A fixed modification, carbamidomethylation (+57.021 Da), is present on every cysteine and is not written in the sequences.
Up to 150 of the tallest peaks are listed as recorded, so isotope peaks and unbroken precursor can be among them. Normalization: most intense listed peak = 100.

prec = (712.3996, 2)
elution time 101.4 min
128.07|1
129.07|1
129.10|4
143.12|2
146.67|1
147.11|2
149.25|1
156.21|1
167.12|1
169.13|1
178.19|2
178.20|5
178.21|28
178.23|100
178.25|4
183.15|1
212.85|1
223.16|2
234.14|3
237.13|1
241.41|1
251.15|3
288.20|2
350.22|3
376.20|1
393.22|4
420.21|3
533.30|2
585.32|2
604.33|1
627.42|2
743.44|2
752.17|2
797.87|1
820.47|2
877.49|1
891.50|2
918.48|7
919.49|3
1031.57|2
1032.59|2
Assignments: 147.11 -> y1 +K | 234.14 -> y2 +S | 420.21 -> y4 +GE | 533.30 -> y5 +L | 604.33 -> y6 +A | 918.48 -> y9 +SQV | 1031.57 -> y10 +I | 393.22 -> b3 +(+43.01)-LVH | 820.47 -> b7 | 891.50 -> b8 +A | 129.10 -> a1 | 919.49 -> y9 M+1
ID: (+43.01)-LVHISQVALGESK [0.75]
Neutral mass: 1422.785 Da

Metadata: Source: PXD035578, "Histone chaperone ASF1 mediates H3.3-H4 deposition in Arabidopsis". The sample is from Arabidopsis thaliana. Experimental condition: strain: Col-0; method: IP-MS, 140 min gradient, Orbitrap. Protease: trypsin. Ion dissociation was performed by HCD.